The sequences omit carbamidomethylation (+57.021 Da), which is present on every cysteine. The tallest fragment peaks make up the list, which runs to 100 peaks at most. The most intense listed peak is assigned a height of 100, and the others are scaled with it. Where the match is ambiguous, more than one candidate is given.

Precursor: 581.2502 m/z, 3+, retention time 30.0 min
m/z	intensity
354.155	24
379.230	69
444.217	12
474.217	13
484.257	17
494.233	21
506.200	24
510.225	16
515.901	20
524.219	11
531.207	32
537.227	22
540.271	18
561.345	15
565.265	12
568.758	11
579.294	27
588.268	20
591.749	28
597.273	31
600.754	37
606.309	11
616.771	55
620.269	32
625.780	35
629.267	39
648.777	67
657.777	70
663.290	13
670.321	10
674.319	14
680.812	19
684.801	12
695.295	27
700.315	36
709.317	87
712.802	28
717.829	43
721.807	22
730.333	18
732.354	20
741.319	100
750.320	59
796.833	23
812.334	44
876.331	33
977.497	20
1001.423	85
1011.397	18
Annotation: y8 876.331, y12²⁺ 600.754, y13²⁺ +G 629.267, y14²⁺ +G 657.777, y16²⁺ +GA 721.807, y17²⁺ +G 750.320, y12-CH4SO²⁺ 568.758, y12-H2O²⁺ 591.749, y13-H2O²⁺ 620.269, y14-CH4SO²⁺ 625.780, y14-H2O²⁺ 648.777, y16-H2O²⁺ 712.802, y17-H2O²⁺ 741.319, b8-H2O 524.219
Likeliest peptide: GGQGGAGGPGGLGGPM(+15.99)DFGR with an aluminium ion in place of three protons (+23.958 Da) (unlocalised)
Confidence in the match: 0.35
Could also be: anything else 0.65
Measured neutral mass: 1740.729 Da

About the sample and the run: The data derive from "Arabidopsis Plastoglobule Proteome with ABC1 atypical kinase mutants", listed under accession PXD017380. The sample material stems from Arabidopsis thaliana. Enzyme used for proteolysis: trypsin. Analysis was carried out on Q Exactive.